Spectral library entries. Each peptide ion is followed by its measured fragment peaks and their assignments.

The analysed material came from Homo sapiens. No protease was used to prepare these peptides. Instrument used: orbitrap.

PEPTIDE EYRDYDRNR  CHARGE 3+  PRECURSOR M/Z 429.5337
120.01	2	?
129.10	55	?
130.09	1	?
135.07	1	?
136.08	62	Y immonium
139.09	1	?
146.06	3	?
147.04	1	?
147.11	2	?
149.04	3	?
157.10	1	?
157.11	1	y1-H2O
167.06	3	?
175.12	23	y1
184.07	1	?
188.07	6	?
191.08	4	?
200.14	1	?
206.08	4	?
216.07	2	?
226.16	8	?
233.09	8	?
234.08	3	?
240.14	2	?
242.15	1	?
247.11	5	?
251.10	56	?
255.11	2	?
257.13	2	?
257.20	2	?
261.09	2	?
265.12	2	a2
271.18	2	?
272.14	2	y2-NH3
278.11	1	?
279.10	2	?
288.20	4	?
289.16	2	y2
315.18	2	?
317.18	3	?
340.17	1	?
341.02	2	?
344.00	1	?
354.25	2	?
359.03	6	?
360.03	21	?
363.23	3	?
371.74	2	?
389.25	10	?
424.20	3	?
445.26	10	y3
453.23	4	?
488.23	6	?
492.26	2	?
496.25	2	?
510.29	2	?
517.35	9	?
527.29	4	?
543.27	5	y4-NH3
546.23	4	b4-H2O
548.26	2	?
564.24	3	b4
576.29	1	?
583.27	3	?
601.38	2	?
621.26	2	?
624.42	1	?
656.42	2	?
673.45	4	?
683.03	8	?
717.45	1	?
723.36	18	y5
804.34	1	?
807.40	1	?
835.39	4	?
838.38	6	y6
839.49	6	?
842.34	1	b6
852.42	1	?
856.51	19	?
873.48	5	?
878.44	8	?
888.49	10	?
890.50	10	?
895.46	20	?
922.47	17	?
964.48	4	?
992.48	42	?
1009.51	100	?
1020.48	5	?
1029.56	4	?
1140.52	4	y8-NH3
1155.54	7	?
1157.55	8	y8
1168.59	3	?
1172.57	29	?
1182.56	17	?
1268.58	7	?
1286.59	17	parent
1287.24	8	?
Chance of being right: 99%

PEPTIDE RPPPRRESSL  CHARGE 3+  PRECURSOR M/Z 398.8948
120.08	2	?
126.06	3	?
129.10	16	?
132.10	5	y1
136.08	3	?
157.11	5	?
162.11	1	?
167.12	1	?
195.11	2	?
199.07	1	?
200.14	1	?
219.13	2	y2
226.16	2	?
237.13	1	b2-NH3
254.16	7	b2
262.15	1	?
311.15	1	?
323.09	2	?
342.70	1	?
355.20	3	?
372.22	1	b6-NH3^2+
381.13	3	?
381.17	1	?
392.89	1	parent-H2O^3+
454.73	2	?
462.75	4	y8-NH3^2+
500.78	1	?
502.28	1	?
503.26	1	?
511.28	2	y9-NH3^2+
591.31	1	y5
714.36	1	?
718.45	2	?
733.35	1	?
760.34	1	?
761.35	2	?
796.45	4	?
811.41	1	?
827.44	4	y7-NH3
828.43	3	?
844.49	6	?
861.52	6	a7
872.49	8	b7-NH3
889.51	5	b7
899.50	2	?
907.52	4	?
908.46	1	?
914.50	2	?
924.49	6	y8-NH3
925.50	21	?
931.53	8	?
935.51	4	?
941.53	14	y8
948.55	2	?
959.52	10	b8-NH3
977.53	8	?
993.56	2	?
994.56	31	?
1001.53	4	?
1016.54	2	?
1018.56	22	?
1021.55	2	y9-NH3
1022.54	20	?
1028.54	5	?
1035.58	2	?
1038.57	28	y9
1046.55	10	b9-NH3
1064.56	25	?
1081.59	100	?
1135.62	11	?
1177.65	12	?
1194.67	53	parent
Chance of being right: 99%

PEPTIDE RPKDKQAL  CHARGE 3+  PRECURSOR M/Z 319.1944
129.07	4	?
129.10	100	?
132.10	70	y1
133.09	8	?
140.14	8	?
155.12	7	?
157.10	4	?
157.11	17	?
157.13	6	?
160.12	5	?
167.12	5	?
175.12	4	?
194.13	10	?
195.11	39	?
200.10	6	?
203.14	10	y2
205.10	24	?
209.09	8	?
212.14	5	?
222.12	10	?
224.64	4	?
226.12	17	?
226.17	5	a2
227.05	4	?
236.81	5	?
237.14	9	b2-NH3
239.15	11	?
240.14	8	b4-H2O^2+
244.13	13	?
249.15	8	b4^2+
254.16	83	b2
259.50	6	?
271.19	13	?
303.86	8	?
304.19	12	b5-H2O^2+
304.68	5	b5-NH3^2+
308.90	10	?
309.16	9	?
347.22	11	?
351.19	8	?
368.22	30	b6-H2O^2+
372.19	7	int. DKQ
382.26	13	b3
398.21	6	?
403.74	5	b7-H2O^2+
415.23	4	?
421.75	5	?
425.30	5	?
426.20	2	?
427.26	1	?
435.28	3	?
443.23	6	int. DKQA
455.26	3	?
459.29	2	y4
469.28	2	int. PKDK
479.27	5	b4-H2O
480.26	10	b4-NH3
482.28	3	?
493.29	5	?
497.28	48	b4
498.36	12	?
511.29	4	?
514.31	27	?
523.30	3	?
536.33	4	?
554.30	3	?
557.29	2	y5-NH3
562.30	3	?
568.32	6	?
571.32	3	?
574.32	7	y5
579.33	7	?
580.32	4	?
585.34	2	?
597.34	3	int. PKDKQ
607.37	3	b5-H2O
608.32	8	?
625.39	74	b5
635.37	2	?
642.41	39	?
651.40	13	?
668.37	3	int. PKDKQA
696.41	19	?
702.41	3	y6
713.44	19	?
718.40	38	?
736.41	44	b6-NH3
753.44	44	b6
779.46	61	?
796.48	80	a7
807.45	21	b7-NH3
824.48	31	b7
847.52	21	?
852.51	4	?
864.54	35	?
892.54	23	?
955.55	22	?
Chance of being right: 99%

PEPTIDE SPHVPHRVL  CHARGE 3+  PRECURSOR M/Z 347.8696
120.08	4	?
123.08	6	?
127.08	6	?
129.06	4	?
129.07	2	?
129.10	13	?
132.10	8	y1
136.06	18	?
147.07	4	?
151.08	3	?
157.10	9	a2
166.06	5	?
167.11	3	?
169.09	85	?
185.08	3	?
185.09	4	b2
185.12	2	?
186.15	5	?
187.10	4	?
195.11	3	?
197.13	4	?
207.12	5	?
207.14	2	?
209.14	34	?
225.11	2	?
227.09	2	?
235.12	29	?
237.14	19	?
239.13	3	?
248.81	2	?
249.15	4	?
254.65	2	?
267.12	6	?
267.16	5	?
271.14	6	?
275.13	2	?
277.11	2	?
277.14	5	?
281.18	4	?
281.50	2	?
285.13	2	?
294.17	2	?
295.12	5	?
295.15	5	?
304.14	4	b3-H2O
313.13	4	?
313.17	6	?
322.15	3	b3
327.23	4	?
330.14	2	?
330.17	4	?
330.21	2	?
334.19	2	int. PHV
374.19	2	?
374.71	2	?
384.74	2	?
387.27	9	y3
391.22	5	int. PHR
396.20	3	?
411.25	1	?
412.24	2	?
429.26	2	y7^2+
433.79	2	?
438.74	2	?
441.76	4	?
443.24	1	?
455.80	1	?
462.29	1	?
464.26	2	?
473.26	2	?
481.29	2	?
490.29	2	int. VPHR
507.31	2	y4-NH3
508.30	10	?
509.29	3	?
524.33	14	y4
526.31	1	?
604.36	3	y5-NH3
607.37	3	?
621.38	100	y5
637.38	2	?
700.43	5	?
720.46	14	y6
799.49	4	?
811.56	4	?
821.55	5	?
838.58	4	?
841.48	7	?
857.51	7	y7
882.60	21	?
954.57	17	y8
Chance of being right: 99%

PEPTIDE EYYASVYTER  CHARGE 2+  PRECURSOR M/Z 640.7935
120.08	2	?
129.10	7	?
136.08	100	Y immonium
152.06	2	?
158.09	3	y1-NH3
159.08	2	int. AS
159.11	2	int. SV-CO
175.12	16	y1
182.08	1	?
187.11	2	int. SV
202.09	4	?
203.10	1	int. TE-CO
207.11	7	int. YA-CO
220.10	4	?
226.12	1	?
231.10	3	int. TE
235.11	4	int. YA
240.13	3	int. ASV-H2O
247.11	20	?
258.15	1	int. ASV
265.12	53	a2
269.13	2	?
275.10	6	b2-H2O
287.14	3	y2-NH3
293.11	14	b2
299.14	3	int. YY-CO
304.13	5	int. YAS-H2O
304.16	3	y2
322.14	3	int. YAS
327.13	2	int. YY
350.17	1	int. SVY
370.17	1	?
376.15	1	?
388.18	6	y3-NH3
393.21	1	?
403.20	2	?
405.21	6	y3
410.17	3	?
421.21	1	int. YASV
438.17	7	b3-H2O
456.18	2	b3
456.27	1	?
473.27	1	?
474.29	5	?
527.28	3	?
550.27	1	y4-H2O
551.25	6	y4-NH3
568.27	26	y4
578.22	1	?
612.36	1	?
650.31	1	y5-NH3
667.34	17	y5
710.35	1	?
736.36	3	y6-H2O
737.35	1	y6-NH3
754.38	60	y6
781.38	1	?
807.40	5	y7-H2O
808.40	1	?
825.41	62	y7
944.45	1	?
970.46	3	y8-H2O
988.48	52	y8
1151.54	2	y9
Chance of being right: 99%